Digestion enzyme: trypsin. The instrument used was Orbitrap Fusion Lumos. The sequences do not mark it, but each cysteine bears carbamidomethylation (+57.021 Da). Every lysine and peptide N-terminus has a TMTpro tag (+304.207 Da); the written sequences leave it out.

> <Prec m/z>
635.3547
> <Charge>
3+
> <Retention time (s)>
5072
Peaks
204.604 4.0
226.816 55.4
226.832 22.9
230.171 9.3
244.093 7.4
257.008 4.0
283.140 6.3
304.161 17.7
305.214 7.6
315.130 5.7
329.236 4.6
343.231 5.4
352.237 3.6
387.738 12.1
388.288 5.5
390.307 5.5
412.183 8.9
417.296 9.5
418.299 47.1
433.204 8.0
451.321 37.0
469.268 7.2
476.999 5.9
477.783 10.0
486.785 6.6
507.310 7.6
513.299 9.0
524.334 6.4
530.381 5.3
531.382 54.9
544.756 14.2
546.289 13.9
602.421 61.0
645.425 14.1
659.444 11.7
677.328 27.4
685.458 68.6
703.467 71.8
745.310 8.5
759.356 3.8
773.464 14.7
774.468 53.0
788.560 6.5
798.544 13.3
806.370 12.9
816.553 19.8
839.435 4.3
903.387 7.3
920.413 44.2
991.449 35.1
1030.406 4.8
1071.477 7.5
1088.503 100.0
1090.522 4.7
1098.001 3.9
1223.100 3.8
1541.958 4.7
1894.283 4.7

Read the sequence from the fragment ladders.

Precursor m/z 635.3547 at 3+ works out to 1903.042 Da neutral mass.

We read the y series from the C-terminus, starting from water plus a proton (19.018):
y2 304.161: +285.143 = a gap, perhaps E + R, or V + W
y3 433.204: +129.043 = E
y4 546.289: +113.085 = L/I
y5 677.328: +131.039 = M
y6 806.370: +129.042 = E
y7 920.413: +114.043 = N
y8 991.449: +71.036 = A
y9 1088.503: +97.054 = P
Step from the last y ion to MH+: 815.55 = a stretch of undetermined residues

b series from the N-terminal end, starting value H+ (1.007):
b1 418.299: +417.292 = L/I with the terminal +304.21
b2 531.382: +113.083 = L/I
b3 602.421: +71.039 = A
b4 703.467: +101.046 = T
b5 816.553: +113.086 = L/I

Partial sequence: LLATLPANEMLE(285.143 Da). Each L may be isoleucine.

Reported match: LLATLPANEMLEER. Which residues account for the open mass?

285.143 = ER (calculated 285.144)
Calculated mass 1903.041 Da; observed 1903.042 Da.

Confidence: confident, 99%
Peak identities: y9 (1088.503), b4 (703.467), b4-H2O (685.458), b3 (602.421), b2 (531.382), b1 (418.299), y7 (920.413), y8 (991.449), y5 (677.328), b5 (816.553), y2 (304.161), y9++ (544.756), y4 (546.289), b5-H2O (798.544), y6 (806.370), int(PANE) (412.183), y3 (433.204), intact tag (305.214), y9-NH3 (1071.477), int(NE) (244.093), y7-NH3 (903.387), a5 (788.560), int(PAN) (283.140), int(ANE) (315.130), a1 (390.307)